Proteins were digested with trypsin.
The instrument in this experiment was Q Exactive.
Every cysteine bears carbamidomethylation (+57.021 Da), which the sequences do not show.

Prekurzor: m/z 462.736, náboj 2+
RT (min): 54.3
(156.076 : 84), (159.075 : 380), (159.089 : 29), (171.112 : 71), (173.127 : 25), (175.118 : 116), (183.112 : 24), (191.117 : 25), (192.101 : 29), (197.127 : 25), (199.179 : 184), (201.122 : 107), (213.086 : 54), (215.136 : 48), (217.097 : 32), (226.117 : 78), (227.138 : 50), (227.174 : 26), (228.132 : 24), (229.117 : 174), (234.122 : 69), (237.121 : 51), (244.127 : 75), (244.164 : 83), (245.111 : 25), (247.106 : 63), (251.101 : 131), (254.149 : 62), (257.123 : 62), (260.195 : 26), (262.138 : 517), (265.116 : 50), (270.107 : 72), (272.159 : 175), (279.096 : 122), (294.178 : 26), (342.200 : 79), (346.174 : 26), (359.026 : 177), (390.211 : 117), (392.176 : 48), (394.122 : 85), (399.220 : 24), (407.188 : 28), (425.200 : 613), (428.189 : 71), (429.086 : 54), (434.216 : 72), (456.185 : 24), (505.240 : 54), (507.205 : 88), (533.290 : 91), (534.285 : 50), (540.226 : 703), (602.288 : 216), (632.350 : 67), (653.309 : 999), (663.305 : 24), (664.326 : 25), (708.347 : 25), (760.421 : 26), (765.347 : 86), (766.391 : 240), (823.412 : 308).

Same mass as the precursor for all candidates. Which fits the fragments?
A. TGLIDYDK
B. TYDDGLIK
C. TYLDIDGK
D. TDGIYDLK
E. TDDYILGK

A, TGLIDYDK. For the b and y ions, the match counts are 8 for A, 3 for B, 2 for C, 2 for D and 1 for E.

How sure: high, 99%
Peak assignments: y5 at 653.309; y4 at 540.226; y3 at 425.200; y2 at 262.138; b2 at 159.075; y7 at 823.412; y6 at 766.391; int(LI-CO) at 199.179; b3 at 272.159; int(ID) at 229.117; int(DY-CO) at 251.101; int(DY) at 279.096; int(ID-CO) at 201.122; int(IDYD) at 507.205; int(DYD) at 394.122; a3 at 244.164; int(LID) at 342.200; y2-H2O at 244.127; int(GL) at 171.112; b3-H2O at 254.149; int(IDY) at 392.176; y3-H2O at 407.188; int(LI) at 227.174; y2-NH3 at 245.111; int(GLID) at 399.220